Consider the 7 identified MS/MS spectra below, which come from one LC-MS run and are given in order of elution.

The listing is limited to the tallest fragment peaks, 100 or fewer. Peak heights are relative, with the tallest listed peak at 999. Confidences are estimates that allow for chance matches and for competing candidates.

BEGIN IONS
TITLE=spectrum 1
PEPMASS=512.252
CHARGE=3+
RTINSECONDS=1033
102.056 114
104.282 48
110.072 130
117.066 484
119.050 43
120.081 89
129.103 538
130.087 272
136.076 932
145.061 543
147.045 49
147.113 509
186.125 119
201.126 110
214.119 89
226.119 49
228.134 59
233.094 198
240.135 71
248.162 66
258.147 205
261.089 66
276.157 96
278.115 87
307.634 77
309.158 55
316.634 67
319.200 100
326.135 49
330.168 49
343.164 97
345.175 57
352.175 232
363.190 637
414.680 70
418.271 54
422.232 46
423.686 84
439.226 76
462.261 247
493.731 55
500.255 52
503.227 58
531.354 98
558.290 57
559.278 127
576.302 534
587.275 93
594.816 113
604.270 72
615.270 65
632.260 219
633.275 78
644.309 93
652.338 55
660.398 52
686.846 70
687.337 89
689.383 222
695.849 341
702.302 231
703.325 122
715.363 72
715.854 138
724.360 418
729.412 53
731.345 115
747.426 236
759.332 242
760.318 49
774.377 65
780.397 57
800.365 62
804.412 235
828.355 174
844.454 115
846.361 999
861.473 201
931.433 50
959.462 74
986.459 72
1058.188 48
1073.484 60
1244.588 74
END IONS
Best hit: SGSDREVDINVSEK
Reliability: 99%
Chemical formula: C61H103N19O27
Taxon: Saccharomyces cerevisiae
Order not shown by the fragments: none
Identified fragments:
b8	846.361
y3	363.190
b2	145.061
y1-H2O	129.103
y5	576.302
y1	147.113
a2	117.066
y13 2+	724.360
y12 2+	695.849
y1-NH3	130.087
y4	462.261
y7	804.412
y6	689.383
b6	632.260
y2-H2O	258.147
b8-H2O	828.355
y13-NH3 2+	715.854
y5-NH3	559.278
internal NV-CO	186.125
b7	731.345
Imm-E	102.056
y10 2+	594.816
internal DIN	343.164
y2	276.157
internal NV	214.119
y12-NH3 2+	687.337
b8 2+	423.686
b6-H2O 2+	307.634
a6	604.270
y13-H2O 2+	715.363
b8-H2O 2+	414.680
y12-H2O 2+	686.846
b6 2+	316.634
b10	1073.484
internal IN	228.134
b5	503.227
y3-H2O	345.175
y5-H2O	558.290
y11 2+	652.338

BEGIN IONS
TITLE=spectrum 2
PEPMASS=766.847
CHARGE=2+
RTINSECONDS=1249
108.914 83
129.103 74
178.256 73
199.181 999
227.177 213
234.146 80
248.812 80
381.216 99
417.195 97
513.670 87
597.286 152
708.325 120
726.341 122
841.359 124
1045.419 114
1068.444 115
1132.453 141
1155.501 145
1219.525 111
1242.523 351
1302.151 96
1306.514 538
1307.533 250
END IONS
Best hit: IISSSGM[+15.9949]DESEFSK
Reliability: 99%
Chemical formula: C63H101N15O27S
Taxon: Saccharomyces cerevisiae
Order not shown by the fragments: G6-M7, S10-E11, S13-K14
Identified fragments:
a2	199.181
y12	1306.514
y12-CH4SO	1242.523
b2	227.177
y5	597.286
y10	1132.453
y7	841.359
y6	726.341
y6-H2O	708.325
y9	1045.419
y3	381.216
y2	234.146
y1-H2O	129.103

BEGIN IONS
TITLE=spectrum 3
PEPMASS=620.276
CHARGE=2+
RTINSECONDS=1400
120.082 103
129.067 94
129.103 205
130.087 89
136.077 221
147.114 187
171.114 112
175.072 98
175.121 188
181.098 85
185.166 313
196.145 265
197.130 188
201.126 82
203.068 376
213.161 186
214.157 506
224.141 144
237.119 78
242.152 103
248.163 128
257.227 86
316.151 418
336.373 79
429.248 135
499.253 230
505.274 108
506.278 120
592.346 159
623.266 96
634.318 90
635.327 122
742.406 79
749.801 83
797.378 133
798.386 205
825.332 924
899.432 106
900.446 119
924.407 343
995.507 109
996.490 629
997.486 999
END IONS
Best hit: SDLVSDDEMTK
Reliability: 99%
Chemical formula: C49H82N12O23S
Taxon: Saccharomyces cerevisiae
Order not shown by the fragments: S1-D2, S5-D6, D7-M9
Identified fragments:
y7	825.332
b3	316.151
b2	203.068
y8	924.407
y1-H2O	129.103
y1	147.114
y2	248.163
a2	175.072
y5	623.266
y1-NH3	130.087

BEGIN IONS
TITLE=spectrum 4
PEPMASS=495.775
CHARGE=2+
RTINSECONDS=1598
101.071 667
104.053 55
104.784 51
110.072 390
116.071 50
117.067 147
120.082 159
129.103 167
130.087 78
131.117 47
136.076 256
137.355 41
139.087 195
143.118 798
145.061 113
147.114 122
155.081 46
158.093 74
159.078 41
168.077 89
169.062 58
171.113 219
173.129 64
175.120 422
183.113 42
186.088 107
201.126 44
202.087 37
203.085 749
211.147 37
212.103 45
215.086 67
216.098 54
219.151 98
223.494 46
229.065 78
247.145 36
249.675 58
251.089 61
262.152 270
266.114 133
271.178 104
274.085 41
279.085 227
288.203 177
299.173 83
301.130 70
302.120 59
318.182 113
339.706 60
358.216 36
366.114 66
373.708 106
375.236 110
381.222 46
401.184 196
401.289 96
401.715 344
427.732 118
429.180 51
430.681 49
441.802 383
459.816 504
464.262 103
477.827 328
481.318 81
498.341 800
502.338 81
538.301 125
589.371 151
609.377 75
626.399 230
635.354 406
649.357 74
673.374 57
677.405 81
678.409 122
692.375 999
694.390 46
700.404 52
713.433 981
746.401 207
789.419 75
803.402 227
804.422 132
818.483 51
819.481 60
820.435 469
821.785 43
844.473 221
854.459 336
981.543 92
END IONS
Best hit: GIQGPYISR
Reliability: 99%
Chemical formula: C44H71N13O13
Taxon: Saccharomyces cerevisiae
Order not shown by the fragments: G1-I2
Identified fragments:
y6	692.375
a2	143.118
Imm-Q	101.071
y7	820.435
y1	175.120
y5	635.354
y7-H2O 2+	401.715
y2	262.152
Imm-Y	136.076
y7-NH3	803.402
b2	171.113
y4	538.301
y5 2+	318.182
y3	375.236
a3	271.178
b3	299.173
y1-NH3	158.093
Another precursor seems to contribute: M[+15.9949]MSQPLLR, charge 2, m/z 496.26; its peaks: b2 279.085, y2 288.203, b3 366.114, y3 401.289, y4 498.341, y5 626.399, y6 713.433, y7 844.473

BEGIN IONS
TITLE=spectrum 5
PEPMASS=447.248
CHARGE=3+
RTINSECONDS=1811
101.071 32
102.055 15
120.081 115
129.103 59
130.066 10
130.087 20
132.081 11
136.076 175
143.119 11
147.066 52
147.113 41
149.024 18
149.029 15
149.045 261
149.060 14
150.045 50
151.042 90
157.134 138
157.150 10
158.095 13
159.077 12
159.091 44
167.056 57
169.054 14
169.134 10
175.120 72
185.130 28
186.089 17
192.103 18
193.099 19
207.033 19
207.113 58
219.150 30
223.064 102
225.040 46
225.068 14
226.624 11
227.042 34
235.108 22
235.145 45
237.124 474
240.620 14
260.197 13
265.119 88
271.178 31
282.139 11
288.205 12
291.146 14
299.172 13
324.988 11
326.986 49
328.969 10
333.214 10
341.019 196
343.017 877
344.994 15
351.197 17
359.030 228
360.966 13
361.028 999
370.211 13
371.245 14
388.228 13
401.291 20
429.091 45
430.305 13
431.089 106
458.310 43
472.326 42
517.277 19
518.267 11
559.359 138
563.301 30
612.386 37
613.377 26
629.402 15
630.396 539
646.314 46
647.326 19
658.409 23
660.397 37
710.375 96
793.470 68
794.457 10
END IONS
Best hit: GRHETTWAILR
Reliability: 90%
Chemical formula: C59H94N20O16
Taxon: Saccharomyces cerevisiae
Order not shown by the fragments: G1-E4
Identified fragments:
y1	175.120
Imm-W	159.091
y4	472.326
y2-NH3	271.178
y5	658.409
y3	401.291
Imm-E	102.055
b4 2+	240.620
b5 2+	291.146
y1-NH3	158.095
y2	288.205
b5-H2O 2+	282.139

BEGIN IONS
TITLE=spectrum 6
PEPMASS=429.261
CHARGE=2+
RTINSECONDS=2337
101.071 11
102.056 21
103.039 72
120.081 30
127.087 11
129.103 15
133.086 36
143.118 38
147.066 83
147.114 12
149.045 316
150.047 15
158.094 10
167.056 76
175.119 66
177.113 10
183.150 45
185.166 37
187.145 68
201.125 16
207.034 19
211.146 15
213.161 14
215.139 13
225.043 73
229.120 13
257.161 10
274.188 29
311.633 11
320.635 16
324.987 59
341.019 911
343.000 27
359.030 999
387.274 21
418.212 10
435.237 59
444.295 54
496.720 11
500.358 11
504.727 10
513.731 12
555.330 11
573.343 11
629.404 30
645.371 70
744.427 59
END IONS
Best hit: IDELVLR
Reliability: 85%
Competing matches: none of these (prob. 15%)
Chemical formula: C38H68N10O12
Taxon: Saccharomyces cerevisiae
Order not shown by the fragments: V5-L6
Identified fragments:
y1	175.119
y6	744.427
y5	629.404
Imm-E	102.056
y3	387.274
a2	201.125
b2	229.120
y4	500.358
y1-NH3	158.094

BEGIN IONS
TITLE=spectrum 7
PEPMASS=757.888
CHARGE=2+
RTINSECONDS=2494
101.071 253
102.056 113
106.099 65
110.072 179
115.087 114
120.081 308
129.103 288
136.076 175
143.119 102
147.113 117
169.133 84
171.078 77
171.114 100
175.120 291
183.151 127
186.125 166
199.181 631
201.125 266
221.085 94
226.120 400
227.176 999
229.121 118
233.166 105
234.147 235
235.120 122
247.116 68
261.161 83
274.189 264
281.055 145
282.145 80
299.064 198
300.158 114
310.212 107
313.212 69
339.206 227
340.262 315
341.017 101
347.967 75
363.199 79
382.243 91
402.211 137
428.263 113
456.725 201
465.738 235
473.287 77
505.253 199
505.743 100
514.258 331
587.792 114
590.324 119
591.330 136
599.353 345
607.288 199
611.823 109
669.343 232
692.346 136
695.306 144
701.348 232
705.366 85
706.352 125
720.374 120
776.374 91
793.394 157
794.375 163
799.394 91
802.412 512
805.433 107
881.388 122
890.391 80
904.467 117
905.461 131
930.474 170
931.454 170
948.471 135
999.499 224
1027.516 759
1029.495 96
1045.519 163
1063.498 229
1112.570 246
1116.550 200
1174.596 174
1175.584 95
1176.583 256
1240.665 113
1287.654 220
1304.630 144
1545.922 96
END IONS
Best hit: LPQLDNNIDVM[+15.9949]AR
Reliability: 90%
Chemical formula: C63H107N19O22S
Taxon: Saccharomyces cerevisiae
Order not shown by the fragments: D9-A12
Identified fragments:
y1	175.120
y10	1176.583
Imm-Q	101.071
y10-CH4SO	1112.570
y8-H2O 2+	465.738
y12 2+	701.348
y9	1063.498
b3	339.206
y9-CH4SO	999.499
y5	607.288
y8-NH3	931.454
y11	1304.630
y12-H2O 2+	692.346
y8	948.471
a2	183.151
y6	720.374
y4-CH4SO	428.263

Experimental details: The analysed material came from Saccharomyces cerevisiae. Experimental condition: material: mitochondria; genotype: wild type; method: Orbitrap Exploris 480, DDA positive mode. Protease used: trypsin. The fragments were produced by HCD.